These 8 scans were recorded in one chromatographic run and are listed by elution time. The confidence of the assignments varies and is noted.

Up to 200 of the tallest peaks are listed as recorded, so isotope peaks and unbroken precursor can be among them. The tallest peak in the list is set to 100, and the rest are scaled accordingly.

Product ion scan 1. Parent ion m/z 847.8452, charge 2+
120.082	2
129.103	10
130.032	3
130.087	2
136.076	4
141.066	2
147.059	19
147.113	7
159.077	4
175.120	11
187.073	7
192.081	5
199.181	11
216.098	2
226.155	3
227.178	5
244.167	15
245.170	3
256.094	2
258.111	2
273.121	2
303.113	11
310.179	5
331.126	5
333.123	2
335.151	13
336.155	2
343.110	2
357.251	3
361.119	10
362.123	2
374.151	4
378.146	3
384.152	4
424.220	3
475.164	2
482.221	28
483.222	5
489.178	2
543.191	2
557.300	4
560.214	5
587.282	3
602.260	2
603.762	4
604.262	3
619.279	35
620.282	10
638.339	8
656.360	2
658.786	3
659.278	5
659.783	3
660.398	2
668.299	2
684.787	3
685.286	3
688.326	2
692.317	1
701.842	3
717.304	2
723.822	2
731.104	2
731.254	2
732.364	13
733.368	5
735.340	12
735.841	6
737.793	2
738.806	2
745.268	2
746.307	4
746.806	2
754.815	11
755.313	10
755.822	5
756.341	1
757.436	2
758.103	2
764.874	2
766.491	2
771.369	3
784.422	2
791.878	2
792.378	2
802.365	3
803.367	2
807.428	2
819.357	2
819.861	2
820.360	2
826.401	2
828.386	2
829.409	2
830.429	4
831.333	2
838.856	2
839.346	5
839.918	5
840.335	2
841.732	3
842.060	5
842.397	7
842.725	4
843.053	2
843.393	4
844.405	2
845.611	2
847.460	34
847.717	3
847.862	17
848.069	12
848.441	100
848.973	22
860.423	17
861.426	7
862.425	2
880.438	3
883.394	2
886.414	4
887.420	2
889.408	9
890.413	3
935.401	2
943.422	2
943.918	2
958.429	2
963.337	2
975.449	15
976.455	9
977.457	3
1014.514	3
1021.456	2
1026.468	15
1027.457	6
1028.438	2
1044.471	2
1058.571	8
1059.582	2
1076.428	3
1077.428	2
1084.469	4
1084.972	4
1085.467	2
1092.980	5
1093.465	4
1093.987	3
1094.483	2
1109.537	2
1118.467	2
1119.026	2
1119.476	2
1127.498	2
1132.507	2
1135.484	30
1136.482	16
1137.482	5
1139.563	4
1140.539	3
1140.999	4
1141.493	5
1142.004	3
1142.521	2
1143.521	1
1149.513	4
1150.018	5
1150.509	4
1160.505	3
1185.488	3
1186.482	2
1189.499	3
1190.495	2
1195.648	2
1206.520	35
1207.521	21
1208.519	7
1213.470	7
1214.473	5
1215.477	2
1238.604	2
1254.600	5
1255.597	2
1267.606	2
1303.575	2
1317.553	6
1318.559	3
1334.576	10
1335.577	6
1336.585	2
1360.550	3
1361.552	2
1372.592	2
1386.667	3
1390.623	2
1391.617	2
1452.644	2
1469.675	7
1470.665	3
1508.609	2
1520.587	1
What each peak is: y1 +R 175.120, y2 +C(+57.02) 335.151, y3 +F 482.221, y4 +H 619.279, y5 +L 732.364, y6 +Q 860.423, y7 +D 975.449, y8 +C(+57.02) 1135.484, y9 +A 1206.520, y9(2+) 603.762, y10 +Q 1334.576, y11(2+) +C(+71.04) 754.815, b2 +GE 187.073, b3 +C(+71.04) 361.119, b4 +Q 489.178, b5 +A 560.214, b8 +C(+57.02)DQ 963.337, b9 +L 1076.428, b10 +H 1213.470, b11 +F 1360.550, b12 +C(+57.02) 1520.587, y7-17 958.429, y9-17 1189.499, y10-17 1317.553, y10-18(2+) 658.786, y10-17(2+) 659.278, y11-17(2+) 746.307, b3-18 343.110, b5-17 543.191, a2 159.077, a3 333.123, a10 1185.488, C(+71.04)Q internal 303.113, C(+71.04)QA internal 374.151, QAC(+57.02)D internal 475.164, imm. F 120.082, y2 M+1 336.155, b3 M+1 362.123, y3 M+1 483.222, y9(2+) M+1 604.262, y4 M+1 620.282, y10-17(2+) M+1 659.783, y5 M+1 733.368, y11-17(2+) M+1 746.806, y11(2+) M+1 755.313, y6 M+1 861.426, y6 M+2 862.425, y7 M+1 976.455, y7 M+2 977.457, b9 M+1 1077.428, y8 M+1 1136.482, y8 M+2 1137.482, a10 M+1 1186.482, y9-17 M+1 1190.495, y9 M+1 1207.521, y9 M+2 1208.519, b10 M+1 1214.473, b10 M+2 1215.477, y10-17 M+1 1318.559, y10 M+1 1335.577, y10 M+2 1336.585, b11 M+1 1361.552
What it could be:
- GEC(+71.04)QAC(+57.02)DQLHFC(+57.02)R: 90%
Chemical formula: C67H103N23O23S3 | Intensity explained: 41% | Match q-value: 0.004

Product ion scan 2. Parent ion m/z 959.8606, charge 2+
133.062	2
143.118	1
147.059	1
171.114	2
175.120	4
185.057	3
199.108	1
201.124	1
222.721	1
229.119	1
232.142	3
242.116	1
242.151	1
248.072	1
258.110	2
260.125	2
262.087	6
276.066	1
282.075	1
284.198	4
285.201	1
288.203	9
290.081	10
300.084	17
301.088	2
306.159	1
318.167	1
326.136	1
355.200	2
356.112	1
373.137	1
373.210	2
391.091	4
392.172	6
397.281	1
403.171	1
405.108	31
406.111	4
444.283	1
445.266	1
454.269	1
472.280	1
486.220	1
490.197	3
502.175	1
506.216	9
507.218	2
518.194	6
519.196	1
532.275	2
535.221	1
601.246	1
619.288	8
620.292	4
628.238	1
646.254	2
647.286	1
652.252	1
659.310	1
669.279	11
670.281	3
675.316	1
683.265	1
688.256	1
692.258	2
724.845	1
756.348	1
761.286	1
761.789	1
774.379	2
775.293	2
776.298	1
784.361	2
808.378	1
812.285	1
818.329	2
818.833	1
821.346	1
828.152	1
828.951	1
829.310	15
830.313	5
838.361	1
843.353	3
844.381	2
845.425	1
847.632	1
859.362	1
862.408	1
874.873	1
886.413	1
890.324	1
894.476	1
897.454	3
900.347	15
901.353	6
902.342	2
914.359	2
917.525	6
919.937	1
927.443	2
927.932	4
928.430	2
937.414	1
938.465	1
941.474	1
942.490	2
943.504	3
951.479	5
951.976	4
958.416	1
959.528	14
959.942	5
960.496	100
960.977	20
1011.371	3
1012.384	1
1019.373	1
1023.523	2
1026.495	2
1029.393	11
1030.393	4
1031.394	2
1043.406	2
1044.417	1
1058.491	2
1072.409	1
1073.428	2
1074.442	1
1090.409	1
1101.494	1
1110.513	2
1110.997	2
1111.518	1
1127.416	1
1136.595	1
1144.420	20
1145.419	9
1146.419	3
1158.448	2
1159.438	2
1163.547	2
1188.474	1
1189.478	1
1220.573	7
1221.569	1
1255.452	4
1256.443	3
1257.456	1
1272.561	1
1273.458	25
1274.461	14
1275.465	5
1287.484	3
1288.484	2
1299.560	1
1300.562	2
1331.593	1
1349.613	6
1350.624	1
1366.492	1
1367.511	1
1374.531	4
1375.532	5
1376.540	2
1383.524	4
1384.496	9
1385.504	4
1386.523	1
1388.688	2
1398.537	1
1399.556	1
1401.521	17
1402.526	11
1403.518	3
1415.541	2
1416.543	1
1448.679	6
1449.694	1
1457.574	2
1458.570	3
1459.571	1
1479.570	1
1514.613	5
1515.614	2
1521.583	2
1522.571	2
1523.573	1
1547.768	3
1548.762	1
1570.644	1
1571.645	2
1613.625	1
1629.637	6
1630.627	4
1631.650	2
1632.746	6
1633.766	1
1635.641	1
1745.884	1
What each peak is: none
What it could be: no peptide assigned

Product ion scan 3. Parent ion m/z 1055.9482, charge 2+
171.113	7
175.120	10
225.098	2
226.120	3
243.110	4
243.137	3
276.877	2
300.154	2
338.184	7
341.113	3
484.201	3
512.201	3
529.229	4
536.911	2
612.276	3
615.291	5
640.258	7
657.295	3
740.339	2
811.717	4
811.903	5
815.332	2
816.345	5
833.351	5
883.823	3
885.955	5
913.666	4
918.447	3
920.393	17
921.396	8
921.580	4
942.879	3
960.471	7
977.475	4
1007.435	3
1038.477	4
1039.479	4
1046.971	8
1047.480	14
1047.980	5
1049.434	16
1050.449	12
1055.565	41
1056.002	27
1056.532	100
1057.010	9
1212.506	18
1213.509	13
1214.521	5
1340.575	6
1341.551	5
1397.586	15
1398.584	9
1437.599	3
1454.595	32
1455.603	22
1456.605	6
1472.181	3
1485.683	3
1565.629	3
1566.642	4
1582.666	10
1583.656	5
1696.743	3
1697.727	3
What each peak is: y1 +R 175.120, y2 +Y 338.184, y4 +NY 615.291, y5 +W(+31.99) 833.351, y6 +S 920.393, y7 +E 1049.434, y8 +Y 1212.506, y9 +Q 1340.575, y10 +G 1397.586, y11 +G 1454.595, y12 +Q 1582.666, b2 +GL 171.113, b3 +E 300.154, b5 +DN 529.229, b6 +Q 657.295, y5-17 816.345, y11-17 1437.599, y12-17 1565.629, b5-17 512.201, b6-17 640.258, NQ internal 243.110, LE internal 243.137, y6 M+1 921.396, y8 M+1 1213.509, y8 M+2 1214.521, y10 M+1 1398.584, y11 M+1 1455.603, y11 M+2 1456.605, y12-17 M+1 1566.642
What it could be:
- GLEDNQGGQYESW(+31.99)NYYR: 90%
Chemical formula: C91H123N25O34 | Intensity explained: 45% | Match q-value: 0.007

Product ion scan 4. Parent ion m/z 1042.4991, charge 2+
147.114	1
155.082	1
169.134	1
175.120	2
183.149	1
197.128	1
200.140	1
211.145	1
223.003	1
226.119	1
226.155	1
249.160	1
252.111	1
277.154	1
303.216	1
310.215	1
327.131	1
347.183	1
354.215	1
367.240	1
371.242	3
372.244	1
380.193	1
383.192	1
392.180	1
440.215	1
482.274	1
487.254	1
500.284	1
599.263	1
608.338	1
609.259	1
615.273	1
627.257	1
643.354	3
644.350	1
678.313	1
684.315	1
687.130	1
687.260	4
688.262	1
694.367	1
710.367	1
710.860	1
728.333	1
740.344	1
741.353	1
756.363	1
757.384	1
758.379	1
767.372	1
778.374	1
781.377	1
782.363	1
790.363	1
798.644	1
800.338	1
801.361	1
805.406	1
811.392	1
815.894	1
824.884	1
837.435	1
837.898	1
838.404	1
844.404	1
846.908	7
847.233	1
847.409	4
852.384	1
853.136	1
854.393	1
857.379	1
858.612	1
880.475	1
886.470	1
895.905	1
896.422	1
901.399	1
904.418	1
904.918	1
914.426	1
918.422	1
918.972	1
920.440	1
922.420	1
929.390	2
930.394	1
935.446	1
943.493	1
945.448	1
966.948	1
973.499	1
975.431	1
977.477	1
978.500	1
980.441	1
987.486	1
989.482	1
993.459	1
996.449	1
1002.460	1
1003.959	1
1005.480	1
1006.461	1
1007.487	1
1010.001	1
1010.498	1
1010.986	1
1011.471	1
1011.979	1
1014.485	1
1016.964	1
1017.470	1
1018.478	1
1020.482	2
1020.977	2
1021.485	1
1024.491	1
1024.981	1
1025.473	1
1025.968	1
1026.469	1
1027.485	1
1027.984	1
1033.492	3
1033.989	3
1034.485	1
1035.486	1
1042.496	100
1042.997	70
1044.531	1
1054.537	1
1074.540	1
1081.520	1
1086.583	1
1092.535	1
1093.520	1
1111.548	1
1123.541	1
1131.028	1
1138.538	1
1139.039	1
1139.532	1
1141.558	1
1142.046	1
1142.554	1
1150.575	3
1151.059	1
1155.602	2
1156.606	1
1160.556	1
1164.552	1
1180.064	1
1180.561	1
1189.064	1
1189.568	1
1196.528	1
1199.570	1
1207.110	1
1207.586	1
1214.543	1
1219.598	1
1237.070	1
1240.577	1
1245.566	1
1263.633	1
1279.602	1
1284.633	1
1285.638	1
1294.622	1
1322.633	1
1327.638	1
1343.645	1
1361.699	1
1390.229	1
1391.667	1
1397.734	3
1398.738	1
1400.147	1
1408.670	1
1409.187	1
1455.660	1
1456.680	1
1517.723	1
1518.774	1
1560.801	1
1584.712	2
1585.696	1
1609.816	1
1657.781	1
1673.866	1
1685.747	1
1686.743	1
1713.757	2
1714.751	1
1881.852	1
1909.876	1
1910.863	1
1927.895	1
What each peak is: y1 +R 175.120, y3 +PV 371.242, y4 +E 500.284, y6 +QE 757.384, y10 1155.602, y11 +E 1284.633, y12 +L 1397.734, y16(2+) 904.418, b2 +YI 277.154, b6 687.260, b7 +L 800.338, b8 +E 929.390, b11 +PIT 1240.577, b13 +SQ 1455.660, b14 +E 1584.712, b15 +E 1713.757, b17 +PV 1909.876, y3-17 354.215, y4-18 482.274, y16-17(2+) 895.905, a2 249.160, a8 901.399, a15 1685.747, precursor-18(2+) 1033.492, precursor(2+) 1042.496, y3 M+1 372.244, b6 M+1 688.262, y16(2+) M+1 904.918, b8 M+1 930.394, precursor-18(2+) M+1 1033.989, precursor-18(2+) M+2 1034.485, precursor(2+) M+1 1042.997, y10 M+1 1156.606, y11 M+1 1285.638, y12 M+1 1398.738, a15 M+1 1686.743, b15 M+1 1714.751, b17 M+1 1910.863
What it could be:
- YIDSADLEPITSQEEPVR with a sodium ion in place of a proton (+21.982 Da) (unlocalised): 90%

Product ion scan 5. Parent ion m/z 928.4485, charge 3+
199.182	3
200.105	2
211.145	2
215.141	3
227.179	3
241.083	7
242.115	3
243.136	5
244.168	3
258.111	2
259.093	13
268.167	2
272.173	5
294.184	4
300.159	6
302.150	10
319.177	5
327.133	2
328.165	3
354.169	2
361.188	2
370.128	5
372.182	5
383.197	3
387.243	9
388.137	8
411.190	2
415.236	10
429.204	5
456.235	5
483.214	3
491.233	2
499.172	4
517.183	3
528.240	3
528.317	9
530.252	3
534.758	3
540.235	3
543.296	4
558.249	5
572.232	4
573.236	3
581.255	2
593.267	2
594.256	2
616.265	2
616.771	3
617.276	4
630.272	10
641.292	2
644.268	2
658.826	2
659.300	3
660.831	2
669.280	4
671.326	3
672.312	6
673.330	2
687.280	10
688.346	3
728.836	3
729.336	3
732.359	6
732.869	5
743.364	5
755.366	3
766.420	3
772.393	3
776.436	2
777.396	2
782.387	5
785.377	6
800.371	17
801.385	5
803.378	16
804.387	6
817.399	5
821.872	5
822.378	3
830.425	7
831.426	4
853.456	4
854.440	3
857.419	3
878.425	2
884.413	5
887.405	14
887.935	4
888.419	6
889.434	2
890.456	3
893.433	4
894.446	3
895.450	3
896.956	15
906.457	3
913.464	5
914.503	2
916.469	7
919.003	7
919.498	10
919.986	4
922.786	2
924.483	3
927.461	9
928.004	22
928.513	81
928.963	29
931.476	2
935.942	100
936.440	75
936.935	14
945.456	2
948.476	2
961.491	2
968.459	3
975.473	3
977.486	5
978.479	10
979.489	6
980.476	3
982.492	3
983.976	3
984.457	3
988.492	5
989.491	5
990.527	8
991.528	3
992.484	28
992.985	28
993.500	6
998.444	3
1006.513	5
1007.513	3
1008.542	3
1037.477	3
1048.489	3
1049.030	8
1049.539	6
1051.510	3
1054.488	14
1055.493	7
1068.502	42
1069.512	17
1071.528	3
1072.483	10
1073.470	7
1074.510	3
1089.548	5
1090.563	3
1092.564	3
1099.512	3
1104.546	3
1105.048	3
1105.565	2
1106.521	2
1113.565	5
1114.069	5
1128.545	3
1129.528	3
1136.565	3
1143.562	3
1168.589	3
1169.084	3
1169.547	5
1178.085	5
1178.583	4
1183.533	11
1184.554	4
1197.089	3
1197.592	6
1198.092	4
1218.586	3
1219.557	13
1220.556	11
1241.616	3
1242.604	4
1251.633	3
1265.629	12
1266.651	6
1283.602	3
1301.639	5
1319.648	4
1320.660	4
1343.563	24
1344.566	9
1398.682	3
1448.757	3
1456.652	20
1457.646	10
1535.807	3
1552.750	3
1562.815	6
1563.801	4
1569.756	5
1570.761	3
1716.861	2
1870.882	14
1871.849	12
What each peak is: y3 +SGR 319.177, y4 +H 456.235, y5 +C(+71.04) 630.272, y6 +L 743.364, y6(2+) 372.182, y7 +N 857.419, y9 +PN 1068.502, y9(2+) 534.758, y10 +D 1183.533, y11 +C(+57.02) 1343.563, y12 +L 1456.652, y12(2+) 728.836, y13 +I 1569.756, y13(2+) 785.377, y15(2+) +GF 887.405, y16 +P 1870.882, y16(2+) 935.942, y17(2+) +L 992.484, y18(2+) +I 1049.030, y19(2+) +E 1113.565, y20(2+) +E 1178.085, y21(2+) +E 1242.604, b3 +GIE 300.159, b4 +E 429.204, b5 +E 558.249, b6 +E 687.280, b7 +I 800.371, b8 +L 913.464, y3-17 302.150, y15-18(2+) 878.425, y17-17(2+) 983.976, y19-18(2+) 1104.546, y20-17(2+) 1169.547, b4-18 411.190, b5-18 540.235, b6-18 669.280, b8-18 895.450, a5 530.252, precursor-17(3+) 922.786, IL-28 internal 199.182, LP internal 211.145, IE-28 internal 215.141, IL internal 227.179, EE-18 internal 241.083, IE internal 243.136, EE internal 259.093, LPG internal 268.167, DPN internal 327.133, EEE-18 internal 370.128, EEE internal 388.137, LPGF internal 415.236, EEEE internal 517.183, y12(2+) M+1 729.336, y16(2+) M+1 936.440, y16(2+) M+2 936.935, y17(2+) M+1 992.985, y18(2+) M+1 1049.539, y9 M+1 1069.512, y19-18(2+) M+1 1105.048, y19(2+) M+1 1114.069, y20(2+) M+1 1178.583, y11 M+1 1344.566, y12 M+1 1457.646, y13 M+1 1570.761
What it could be:
- GIEEEEILPGFILC(+57.02)DPNNLC(+71.04)HSGR: 90%
Chemical formula: C119H187N33O40S2 | Intensity explained: 48% | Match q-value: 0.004

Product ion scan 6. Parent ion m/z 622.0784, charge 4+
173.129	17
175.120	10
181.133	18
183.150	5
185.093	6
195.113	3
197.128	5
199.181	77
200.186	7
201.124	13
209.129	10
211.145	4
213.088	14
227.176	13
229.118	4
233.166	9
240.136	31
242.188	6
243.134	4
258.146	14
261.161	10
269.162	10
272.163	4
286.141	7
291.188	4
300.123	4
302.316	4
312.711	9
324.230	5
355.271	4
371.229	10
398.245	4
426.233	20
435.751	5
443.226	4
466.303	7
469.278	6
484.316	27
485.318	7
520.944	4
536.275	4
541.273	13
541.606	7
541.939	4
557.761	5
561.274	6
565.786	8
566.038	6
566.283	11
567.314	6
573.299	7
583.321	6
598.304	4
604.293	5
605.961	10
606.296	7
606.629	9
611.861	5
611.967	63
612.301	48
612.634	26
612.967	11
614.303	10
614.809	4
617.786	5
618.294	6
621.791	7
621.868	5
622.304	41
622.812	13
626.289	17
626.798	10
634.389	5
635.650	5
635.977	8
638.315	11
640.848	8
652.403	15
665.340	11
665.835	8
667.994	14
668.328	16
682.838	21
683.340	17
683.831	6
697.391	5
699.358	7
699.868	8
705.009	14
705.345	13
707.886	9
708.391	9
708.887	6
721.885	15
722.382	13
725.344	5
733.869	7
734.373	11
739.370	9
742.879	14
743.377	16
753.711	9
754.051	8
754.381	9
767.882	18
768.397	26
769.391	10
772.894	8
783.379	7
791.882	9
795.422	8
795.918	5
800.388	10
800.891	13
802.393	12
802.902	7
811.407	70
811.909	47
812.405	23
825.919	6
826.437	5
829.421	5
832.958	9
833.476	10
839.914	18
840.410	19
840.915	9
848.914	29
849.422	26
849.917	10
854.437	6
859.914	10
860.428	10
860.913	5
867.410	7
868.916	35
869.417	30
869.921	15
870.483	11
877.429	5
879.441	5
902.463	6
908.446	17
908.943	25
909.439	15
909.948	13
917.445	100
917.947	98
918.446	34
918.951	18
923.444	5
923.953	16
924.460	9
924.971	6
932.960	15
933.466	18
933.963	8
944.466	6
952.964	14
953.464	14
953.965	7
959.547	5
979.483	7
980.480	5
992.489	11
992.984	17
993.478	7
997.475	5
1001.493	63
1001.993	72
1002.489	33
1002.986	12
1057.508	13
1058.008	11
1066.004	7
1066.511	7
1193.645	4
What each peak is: none
What it could be: no confident match

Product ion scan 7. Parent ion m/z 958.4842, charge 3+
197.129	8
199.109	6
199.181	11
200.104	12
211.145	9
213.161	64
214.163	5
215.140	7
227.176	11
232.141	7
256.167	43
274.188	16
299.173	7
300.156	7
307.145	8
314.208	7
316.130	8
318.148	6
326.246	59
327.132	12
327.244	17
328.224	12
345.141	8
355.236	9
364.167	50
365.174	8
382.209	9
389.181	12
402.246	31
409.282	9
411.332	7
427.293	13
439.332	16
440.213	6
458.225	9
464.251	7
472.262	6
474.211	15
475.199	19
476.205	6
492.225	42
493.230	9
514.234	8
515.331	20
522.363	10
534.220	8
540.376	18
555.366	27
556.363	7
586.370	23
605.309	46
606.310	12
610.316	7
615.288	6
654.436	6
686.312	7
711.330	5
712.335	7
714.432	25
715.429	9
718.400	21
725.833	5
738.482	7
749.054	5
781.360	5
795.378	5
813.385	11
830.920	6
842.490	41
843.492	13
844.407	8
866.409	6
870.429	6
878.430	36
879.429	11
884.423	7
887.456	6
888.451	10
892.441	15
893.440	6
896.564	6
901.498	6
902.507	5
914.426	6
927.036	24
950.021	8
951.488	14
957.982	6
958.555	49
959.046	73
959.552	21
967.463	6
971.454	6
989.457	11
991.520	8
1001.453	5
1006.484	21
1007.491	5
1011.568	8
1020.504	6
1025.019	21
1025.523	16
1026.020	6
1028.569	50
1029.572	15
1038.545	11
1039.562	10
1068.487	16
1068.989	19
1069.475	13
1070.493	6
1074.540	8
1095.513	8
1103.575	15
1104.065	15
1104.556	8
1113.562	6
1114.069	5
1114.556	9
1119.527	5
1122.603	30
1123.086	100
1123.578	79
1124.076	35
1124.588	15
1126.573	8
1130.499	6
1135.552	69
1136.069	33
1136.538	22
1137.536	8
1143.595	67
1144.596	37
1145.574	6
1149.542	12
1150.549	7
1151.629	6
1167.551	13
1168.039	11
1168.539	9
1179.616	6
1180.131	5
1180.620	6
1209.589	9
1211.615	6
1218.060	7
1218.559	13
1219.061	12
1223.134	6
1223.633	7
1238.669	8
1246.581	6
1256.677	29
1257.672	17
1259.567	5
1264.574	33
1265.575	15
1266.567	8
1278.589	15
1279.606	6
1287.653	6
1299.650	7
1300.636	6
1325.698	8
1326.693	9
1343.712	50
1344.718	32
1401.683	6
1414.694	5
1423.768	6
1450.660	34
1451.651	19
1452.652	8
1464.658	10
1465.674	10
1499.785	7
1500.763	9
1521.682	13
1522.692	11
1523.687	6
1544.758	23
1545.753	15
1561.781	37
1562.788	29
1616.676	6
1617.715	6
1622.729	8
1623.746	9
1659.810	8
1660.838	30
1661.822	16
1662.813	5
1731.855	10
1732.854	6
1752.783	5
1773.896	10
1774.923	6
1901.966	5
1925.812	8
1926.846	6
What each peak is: y2 +C(+57.02)K 307.145, y3 +G 364.167, y4 +Q 492.225, y5 +I 605.309, y6 +I 718.400, y7 +C(+57.02) 878.430, y8 +Q 1006.484, y10 +EE 1264.574, y11 +W 1450.660, y11(2+) 725.833, y12 +A 1521.682, y13 +T 1622.729, y15 +C(+57.02)E(+14.02) 1925.812, y17(2+) +PL 1068.487, y19(2+) +PT 1167.551, y20(2+) +T 1218.060, b2 +VI 213.161, b3 +L 326.246, b4 +I 439.332, b5 +T 540.376, b7 +PT 738.482, y4-17 475.199, y8-17 989.457, y10-18 1246.581, b5-18 522.363, a4 411.332, IQG internal 299.173, TPT internal 300.156, LIT internal 328.224, IIQ internal 355.236, PLC(+57.02)E(+14.02) internal 514.234, PTPLC(+57.02)E(+14.02) internal 712.335, b2 M+1 214.163, y3 M+1 365.174, y4-17 M+1 476.205, y4 M+1 493.230, y5 M+1 606.310, y7 M+1 879.429, y8 M+1 1007.491, y17(2+) M+1 1068.989, y20(2+) M+1 1218.559, y20(2+) M+2 1219.061, y10 M+1 1265.575, y10 M+2 1266.567, y11 M+1 1451.651, y11 M+2 1452.652, y12 M+1 1522.692, y12 M+2 1523.687
What it could be:
- VILITPTPLC(+57.02)E(+14.02)TAWEEQC(+57.02)IIQGC(+57.02)K: 60%
- VILITPTPLC(+57.02)ETAWEE(+14.02)QC(+57.02)IIQGC(+57.02)K: 25%
The peaks do not settle the modification site.

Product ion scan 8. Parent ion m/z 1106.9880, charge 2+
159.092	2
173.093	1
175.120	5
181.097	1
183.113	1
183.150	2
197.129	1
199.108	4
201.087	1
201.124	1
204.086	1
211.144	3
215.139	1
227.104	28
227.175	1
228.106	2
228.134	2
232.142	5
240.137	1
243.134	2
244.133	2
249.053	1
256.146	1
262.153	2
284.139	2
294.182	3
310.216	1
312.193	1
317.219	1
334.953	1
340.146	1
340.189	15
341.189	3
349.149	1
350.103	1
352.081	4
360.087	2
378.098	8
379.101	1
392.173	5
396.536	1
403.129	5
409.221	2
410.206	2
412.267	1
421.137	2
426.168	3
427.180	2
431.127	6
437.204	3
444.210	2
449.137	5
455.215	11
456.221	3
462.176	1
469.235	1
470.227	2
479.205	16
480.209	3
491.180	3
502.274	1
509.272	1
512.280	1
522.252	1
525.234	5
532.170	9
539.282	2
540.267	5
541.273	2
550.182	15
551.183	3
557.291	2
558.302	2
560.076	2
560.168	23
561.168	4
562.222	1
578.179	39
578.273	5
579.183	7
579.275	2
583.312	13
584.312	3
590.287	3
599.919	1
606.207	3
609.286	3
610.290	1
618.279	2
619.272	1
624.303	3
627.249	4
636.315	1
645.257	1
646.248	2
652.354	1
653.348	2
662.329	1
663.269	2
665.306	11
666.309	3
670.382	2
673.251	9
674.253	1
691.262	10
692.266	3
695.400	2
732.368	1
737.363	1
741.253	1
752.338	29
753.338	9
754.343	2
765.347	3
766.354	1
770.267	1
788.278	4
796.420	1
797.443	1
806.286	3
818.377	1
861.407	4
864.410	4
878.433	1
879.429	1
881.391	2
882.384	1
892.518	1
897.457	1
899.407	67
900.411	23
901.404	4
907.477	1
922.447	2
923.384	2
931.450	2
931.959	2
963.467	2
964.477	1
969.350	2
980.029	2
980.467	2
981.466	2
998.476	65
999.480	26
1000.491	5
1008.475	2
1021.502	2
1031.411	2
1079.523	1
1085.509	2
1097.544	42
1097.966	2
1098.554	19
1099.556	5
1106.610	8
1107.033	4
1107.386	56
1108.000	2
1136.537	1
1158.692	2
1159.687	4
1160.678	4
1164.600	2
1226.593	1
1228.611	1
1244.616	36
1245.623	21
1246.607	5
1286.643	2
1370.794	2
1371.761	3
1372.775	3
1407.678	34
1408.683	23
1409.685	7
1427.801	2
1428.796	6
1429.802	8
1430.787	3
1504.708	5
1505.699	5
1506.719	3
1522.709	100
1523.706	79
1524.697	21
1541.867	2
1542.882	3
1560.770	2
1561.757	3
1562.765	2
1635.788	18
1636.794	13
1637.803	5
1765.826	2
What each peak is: y1 +R 175.120, y2 +G 232.142, y3 +C(+57.02) 392.173, y4 +S 479.205, y5 +V 578.273, y6 +S 665.306, y7 +S 752.338, y8 +F 899.407, y9 +V 998.476, y10 +V 1097.544, y11 +F 1244.616, y12 +Y 1407.678, y13 +D 1522.709, y14 +L 1635.788, y16(2+) +PE 931.450, b2 +EA 201.087, b3 +C(+47.98) 352.081, b4 +P 449.137, b5 +E 578.179, b6 +L 691.262, b7 +D 806.286, b8 +Y 969.350, y4-17 462.176, y8-18 881.391, y8-17 882.384, y9-18 980.467, y10-18(2+) 540.267, y11-18 1226.593, y13-18 1504.708, y16-18(2+) 922.447, b4-18 431.127, b5-18 560.168, b6-18 673.251, b7-18 788.278, a2 173.093, a5 550.182, a6 663.269, PE-28 internal 199.108, EL-28 internal 215.139, PE internal 227.104, EL internal 243.134, C(+47.98)P internal 249.053, PEL internal 340.189, C(+47.98)PE-18 internal 360.087, C(+47.98)PE internal 378.098, YFV internal 410.206, DYF internal 426.168, PELD internal 455.215, C(+47.98)PEL internal 491.180, DYFV internal 525.234, PELDY internal 618.279, PELDYF internal 765.347, PE internal M+1 228.106, PEL internal M+1 341.189, C(+47.98)PE internal M+1 379.101, PELD internal M+1 456.221, y4 M+1 480.209, a5 M+1 551.183, b5-18 M+1 561.168, b5 M+1 579.183, y5 M+1 579.275, y6 M+1 666.309, b6-18 M+1 674.253, b6 M+1 692.266, y7 M+1 753.338, y7 M+2 754.343, PELDYF internal M+1 766.354, y8 M+1 900.411, y16(2+) M+1 931.959, y9-18 M+1 981.466, y9 M+1 999.480, y9 M+2 1000.491, y10 M+1 1098.554, y10 M+2 1099.556, y11 M+1 1245.623, y12 M+1 1408.683, y12 M+2 1409.685, y13-18 M+1 1505.699, y13 M+1 1523.706, y13 M+2 1524.697, y14 M+1 1636.794, y14 M+2 1637.803
What it could be:
- EAC(+47.98)PELDYFVVFSSVSC(+57.02)GR: 85%
Chemical formula: C95H141N23O34S2 | Intensity explained: 77% | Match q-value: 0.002

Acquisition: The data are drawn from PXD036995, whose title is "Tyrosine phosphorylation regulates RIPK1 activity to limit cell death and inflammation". The sample material stems from Homo sapiens. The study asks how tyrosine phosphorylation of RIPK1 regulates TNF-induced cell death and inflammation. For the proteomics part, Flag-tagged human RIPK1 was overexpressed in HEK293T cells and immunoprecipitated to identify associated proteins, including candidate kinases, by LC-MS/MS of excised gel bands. Recorded for this sample: strain: HEK293T; material: cells; genotype: overexpression of Flag-tagged human RIPK1; treatment: anti-Flag pull-down of Flag-RIPK1; extract: anti-Flag immunoprecipitate, in-gel tryptic digest. The protease used was trypsin. Run on Orbitrap Fusion, fragmented with HCD.